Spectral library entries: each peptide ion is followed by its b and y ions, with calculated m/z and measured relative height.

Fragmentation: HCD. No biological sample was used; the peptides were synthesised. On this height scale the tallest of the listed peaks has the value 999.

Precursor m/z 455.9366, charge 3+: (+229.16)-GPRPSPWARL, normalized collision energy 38
132.1019	187	y1
270.6764	974	b3^2+
287.1917	787	b1
288.2030	87	y2
321.6897	237	y5^2+
359.2401	175	y3
362.7188	400	b5^2+
384.2444	50	b2
504.2849	612	b7^2+
539.8034	612	b8^2+
540.3091	325	y9^2+
545.3195	412	y4
642.3722	999	y5
729.4042	200	y6
826.4570	712	y7

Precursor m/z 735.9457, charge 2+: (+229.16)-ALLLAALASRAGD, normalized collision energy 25
262.1034	80	y3
301.2073	629	b1
414.2914	679	b2
418.2045	130	y4
505.2365	270	y5
527.3754	869	b3
576.2736	350	y6
605.3976	999	b10^2+
640.4595	719	b4
640.9162	629	b11^2+
669.4269	799	b12^2+
689.3577	330	y7
711.4966	529	b5
760.3948	480	y8
782.5338	450	b6
831.4319	589	y9
895.6178	340	b7
944.5160	569	y10
966.6549	170	b8

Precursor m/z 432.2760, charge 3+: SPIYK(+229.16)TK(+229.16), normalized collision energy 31
185.0921	150	b2
298.1761	60	b3
376.2757	200	y1
409.7523	30	b5^2+
417.7943	320	y3^2+
477.3234	180	y2
499.3260	999	y4^2+
555.8680	529	y5^2+
604.3943	50	y6^2+

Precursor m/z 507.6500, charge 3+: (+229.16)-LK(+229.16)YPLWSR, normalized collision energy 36
175.1190	509	y1
262.1510	70	y2
329.6872	20	y5^2+
343.2543	150	b1
350.7597	330	b2^2+
432.2914	689	b3^2+
448.2303	100	y3
480.8178	100	b4^2+
537.3598	999	b5^2+
561.3143	60	y4
589.8478	240	y7^2+
630.3995	260	b6^2+
658.3671	420	y5
673.9155	330	b7^2+
700.5121	40	b2
821.4304	170	y6
863.5755	40	b3
1073.7123	40	b5

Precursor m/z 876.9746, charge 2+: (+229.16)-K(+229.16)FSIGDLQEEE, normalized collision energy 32
148.0604	50	y1
277.1030	20	y2
406.1456	10	y3
496.3207	40	b5^2+
534.2042	20	y4
553.8342	999	b6^2+
587.4281	80	b1
610.3762	230	b7^2+
674.4055	500	b8^2+
734.4965	40	b2
738.9268	410	b9^2+
803.4481	220	b10^2+
821.5286	50	b3
934.6126	40	b4
991.6341	20	b5
1106.6610	140	b6
1219.7451	50	b7
1347.8037	30	b8

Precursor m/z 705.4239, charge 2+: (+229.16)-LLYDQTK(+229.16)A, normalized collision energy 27
343.2543	589	b1
447.3128	70	y2
456.3383	549	b2
548.3605	130	y3
619.4017	210	b3
660.9000	619	b7^2+
676.4191	999	y4
734.4286	849	b4
791.4460	230	y5
862.4872	110	b5
954.5094	270	y6
963.5349	90	b6
1067.5934	450	y7

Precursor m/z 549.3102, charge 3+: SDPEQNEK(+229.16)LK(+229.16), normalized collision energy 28
203.0663	250	b2
376.2757	250	y1
423.8125	312	y3^2+
488.3338	312	y4^2+
489.3598	250	y2
545.3552	874	y5^2+
579.2855	62	b8^2+
609.3845	749	y6^2+
673.9058	375	y7^2+
722.4322	999	y8^2+

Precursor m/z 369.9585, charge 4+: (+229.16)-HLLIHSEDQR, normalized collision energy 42
175.1190	290	y1
184.1182	140	b1^2+
240.6602	30	b2^2+
297.2023	30	b3^2+
303.1775	999	y2
367.2291	799	b1
386.1726	40	y6^2+
418.2045	90	y3
480.3132	440	b2
547.2471	50	y4
593.3973	220	b3
634.2791	150	y5
706.4813	30	b4
771.3380	40	y6

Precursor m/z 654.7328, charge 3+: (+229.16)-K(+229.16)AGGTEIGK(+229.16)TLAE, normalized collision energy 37
148.0604	120	y1
219.0975	120	y2
294.2177	160	b1^2+
329.7362	110	b2^2+
358.2470	150	b3^2+
386.7577	160	b4^2+
437.2816	260	b5^2+
480.8000	10	y7^2+
501.8029	999	b6^2+
558.3448	320	b7^2+
586.8556	120	b8^2+
658.4652	40	b2
765.4846	80	b9^2+
772.5081	70	b4
790.4872	50	y5
816.0084	50	b10^2+
847.5087	320	y6
873.5558	40	b5
960.5927	140	y7
1002.5984	160	b6
1089.6353	40	y8
1115.6825	60	b7
1172.7040	40	b8
1247.7045	20	y10
1304.7260	30	y11
1375.7631	60	y12

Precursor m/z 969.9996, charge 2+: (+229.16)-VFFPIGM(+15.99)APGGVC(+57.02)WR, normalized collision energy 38
175.1190	150	y1
329.2386	999	b1
361.1983	70	y2
416.2001	10	y7^2+
476.3070	859	b2
521.2289	30	y3
623.3754	430	b3
677.3188	20	y5
720.4282	30	b4
734.3403	10	y6
831.3930	130	y7
833.5123	40	b5
890.5338	40	b6
902.4301	70	y8
1106.4869	10	y10
1316.6238	20	y12

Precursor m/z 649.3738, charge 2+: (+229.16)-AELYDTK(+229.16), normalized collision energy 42
301.2073	440	b1
376.2757	370	y1
430.2499	999	b2
477.3234	979	y2
543.3340	420	b3
592.3503	220	y3
706.3973	180	b4
755.4137	190	y4
821.4243	519	b5
868.4977	90	y5
997.5403	50	y6

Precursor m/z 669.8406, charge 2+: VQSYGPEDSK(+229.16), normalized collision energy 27
228.1343	779	b2
315.1663	370	b3
376.2757	140	y1
402.7187	240	y5^2+
431.2294	400	y6^2+
463.3078	250	y2
512.7610	230	y7^2+
535.2511	90	b5
556.2771	330	y8^2+
578.3347	180	y3
620.3064	90	y9^2+
707.3773	60	y4
804.4301	639	y5
861.4515	999	y6
1024.5149	290	y7
1111.5469	589	y8